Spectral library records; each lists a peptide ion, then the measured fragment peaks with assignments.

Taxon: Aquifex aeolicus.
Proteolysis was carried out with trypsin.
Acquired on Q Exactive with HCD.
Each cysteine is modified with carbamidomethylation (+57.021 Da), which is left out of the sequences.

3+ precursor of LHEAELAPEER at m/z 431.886
m/z 158.092 (I=4) y1-NH3
m/z 175.119 (I=19) y1
m/z 199.107 (I=3) int(PE-CO)
m/z 199.181 (I=5)
m/z 208.953 (I=19)
m/z 210.951 (I=15)
m/z 227.103 (I=3) int(PE)
m/z 234.123 (I=4)
m/z 251.151 (I=14) b2
m/z 265.632 (I=56) y4++
m/z 267.109 (I=4) int(HE)
m/z 304.161 (I=30) y2
m/z 320.920 (I=6)
m/z 344.977 (I=24)
m/z 359.027 (I=4)
m/z 360.028 (I=5)
m/z 361.026 (I=19)
m/z 380.191 (I=12) b3
m/z 415.036 (I=17)
m/z 451.231 (I=9) b4
m/z 467.190 (I=5) int(HEAE)
m/z 479.260 (I=3)
m/z 488.294 (I=4)
m/z 513.232 (I=7) y4-NH3
m/z 530.257 (I=100) y4
m/z 533.792 (I=6)
m/z 535.799 (I=4)
m/z 536.799 (I=4)
m/z 548.356 (I=4)
m/z 552.276 (I=5) a5
m/z 562.267 (I=3) b5-H2O
m/z 580.272 (I=47) b5
m/z 589.281 (I=4)
m/z 589.779 (I=5)
m/z 601.294 (I=8) y5
m/z 651.309 (I=6)
m/z 665.358 (I=8) a6
m/z 693.356 (I=33) b6
m/z 748.392 (I=4)
m/z 764.376 (I=5)
Match probability: 99%

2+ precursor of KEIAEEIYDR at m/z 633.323
m/z 168.966 (I=13)
m/z 175.119 (I=26) y1
m/z 176.593 (I=15)
m/z 240.134 (I=35) b2-H2O
m/z 246.447 (I=16)
m/z 258.147 (I=22) b2
m/z 275.209 (I=18)
m/z 518.291 (I=20)
m/z 566.283 (I=21) y4
m/z 616.302 (I=18)
m/z 624.809 (I=26) prec-NH3++
m/z 695.332 (I=32) y5
m/z 824.371 (I=37) y6
m/z 895.422 (I=100) y7
m/z 1008.497 (I=92) y8
m/z 1132.143 (I=18)
m/z 1137.547 (I=88) y9
Match probability: 99%

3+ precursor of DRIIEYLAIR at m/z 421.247
m/z 151.017 (I=23)
m/z 159.038 (I=18)
m/z 175.119 (I=75) y1
m/z 201.123 (I=31)
m/z 215.139 (I=23)
m/z 231.113 (I=45)
m/z 249.123 (I=43)
m/z 277.119 (I=26)
m/z 288.204 (I=100) y2
m/z 357.043 (I=24)
m/z 359.239 (I=87) y3
m/z 417.245 (I=48)
m/z 472.325 (I=56) y4
m/z 498.309 (I=29) b4
m/z 499.794 (I=22)
m/z 564.316 (I=80)
m/z 615.418 (I=36)
m/z 627.344 (I=76) b5
m/z 690.510 (I=26)
m/z 749.021 (I=25)
m/z 790.409 (I=59) b6
m/z 791.423 (I=31)
Match probability: 99%